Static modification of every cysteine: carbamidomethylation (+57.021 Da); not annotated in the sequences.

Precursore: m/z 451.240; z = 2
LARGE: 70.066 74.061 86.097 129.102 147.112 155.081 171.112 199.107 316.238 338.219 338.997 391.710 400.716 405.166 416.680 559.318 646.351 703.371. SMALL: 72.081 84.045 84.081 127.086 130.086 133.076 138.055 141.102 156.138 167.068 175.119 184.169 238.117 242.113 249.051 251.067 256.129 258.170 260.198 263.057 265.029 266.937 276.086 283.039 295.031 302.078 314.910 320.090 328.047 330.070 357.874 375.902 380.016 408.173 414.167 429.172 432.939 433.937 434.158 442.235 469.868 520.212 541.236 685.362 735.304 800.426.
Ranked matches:
1. TPGSGGANLK (0.99)
Molecular formula: C37H64N12O14
Monoisotopic mass: 900.4665 Da
Intensity explained: 61%
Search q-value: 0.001
Precursor neutral mass: 900.465 Da
Residues the ladder does not order: G5-N8
Peak labels: 70.066: immonium P, 74.061: a1, 84.081: immonium K-NH3, 86.097: immonium L/I, 127.086: int. PG-CO, 129.102: y1-H2O, 130.086: y1-NH3, 147.112: y1, 155.081: int. PG, 171.112: a2, 199.107: b2, 238.117: b3-H2O, 242.113: int. PGS, 256.129: b3, 260.198: y2, 391.710: y9-H2O++, 400.716: y9++, 442.235: precursor-H2O++, 559.318: y6, 646.351: y7, 685.362: y8-H2O, 703.371: y8, 800.426: y9

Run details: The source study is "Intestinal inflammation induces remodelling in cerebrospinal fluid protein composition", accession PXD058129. Sample source (organism): Mus musculus. Mice with colitis induced by dextran sodium sulfate were compared with control mice to test how peripheral intestinal inflammation changes cerebrospinal fluid protein composition. Label-free proteomics was run on single-animal CSF samples. Sample conditions: material: cerebrospinal fluid; extract: ENRICH-iST bead enrichment. Digestion protease: trypsin. Instrument of acquisition: Q Exactive.